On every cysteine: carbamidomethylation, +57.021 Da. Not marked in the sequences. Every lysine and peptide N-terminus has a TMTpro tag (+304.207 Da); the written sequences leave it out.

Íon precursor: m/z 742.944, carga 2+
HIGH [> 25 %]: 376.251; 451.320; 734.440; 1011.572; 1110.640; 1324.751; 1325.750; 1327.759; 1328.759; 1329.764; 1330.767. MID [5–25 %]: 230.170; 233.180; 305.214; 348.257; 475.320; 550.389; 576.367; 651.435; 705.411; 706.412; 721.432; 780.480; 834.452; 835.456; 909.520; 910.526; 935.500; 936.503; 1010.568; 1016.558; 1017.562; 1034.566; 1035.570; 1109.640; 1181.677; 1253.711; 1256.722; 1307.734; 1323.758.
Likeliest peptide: AVTEETVK - high, 99%
Modified residues: only the fixed ones; Calculated mass: 1483.8743 Da; Share of listed intensity explained: 29%; Bond coverage: 7 of 7; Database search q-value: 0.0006; Protein: Tryptophan--tRNA ligase, cytoplasmic (Wars1, P32921); Location: 455-462; Organism: Mus musculus; Neutral mass: 1483.873 Da; Residues whose order the peaks leave open: none
Fragment matches:
451.32: y(1)
376.25: b(1)
475.32: b(2)
651.44: y(3)
834.45: b(5)
935.50: b(6)
550.39: y(2)
305.21: cleaved tag
705.41: b(4)
1010.57: y(6)
780.48: y(4)
348.26: a(1)
576.37: b(3)
1034.57: b(7)
1109.64: y(7)
909.52: y(5)
1016.56: b(7)-H2O

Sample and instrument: Sample origin: Mus musculus. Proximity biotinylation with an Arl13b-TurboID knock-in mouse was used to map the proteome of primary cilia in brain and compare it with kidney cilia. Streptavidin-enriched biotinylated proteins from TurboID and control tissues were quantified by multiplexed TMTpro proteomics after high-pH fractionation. Sample conditions: extract: streptavidin-enriched biotinylated proteins; fraction: fraction 3. Protein digestion was performed with trypsin. Frag. method: HCD.